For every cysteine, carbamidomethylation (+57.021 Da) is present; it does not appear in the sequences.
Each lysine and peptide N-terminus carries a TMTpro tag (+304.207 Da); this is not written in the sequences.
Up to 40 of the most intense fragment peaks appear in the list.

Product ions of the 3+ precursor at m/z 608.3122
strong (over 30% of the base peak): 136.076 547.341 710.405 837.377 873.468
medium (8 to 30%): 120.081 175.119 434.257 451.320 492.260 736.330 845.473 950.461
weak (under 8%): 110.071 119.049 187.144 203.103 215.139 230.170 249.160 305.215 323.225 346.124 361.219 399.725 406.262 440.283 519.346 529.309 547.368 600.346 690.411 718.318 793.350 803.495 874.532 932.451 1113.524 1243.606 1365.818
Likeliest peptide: EIYYITEDMSVR
ID confidence: 99%
Formula: C75[13C]7H128N16[15N]2O26S
Calculated monoisotopic mass: 1821.9143 Da
Matched intensity: 85%
Backbone bonds with an ion: 9 of 11
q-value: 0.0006
Observed mass: 1821.915 Da
Marked peaks: 136.08 (imm. Y), 175.12 (y1), 187.14 (internal-IT-CO), 215.14 (internal-IT), 305.22 (cleaved tag), 346.12 (internal-TED), 361.22 (y3), 406.26 (a1), 434.26 (b1), 492.26 (y4), 519.35 (a2), 547.34 (b2), 710.41 (b3), 718.32 (y6-H2O), 736.33 (y6), 837.38 (y7), 845.47 (a4), 873.47 (b4), 932.45 (y8-H2O), 950.46 (y8), 1113.52 (y9)

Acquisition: Species sampled: Rattus norvegicus. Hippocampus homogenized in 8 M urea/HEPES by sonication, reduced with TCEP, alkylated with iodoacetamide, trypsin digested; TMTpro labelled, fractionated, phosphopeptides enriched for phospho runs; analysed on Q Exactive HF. Proteins were cut into peptides with trypsin. Spectra from Q Exactive HF.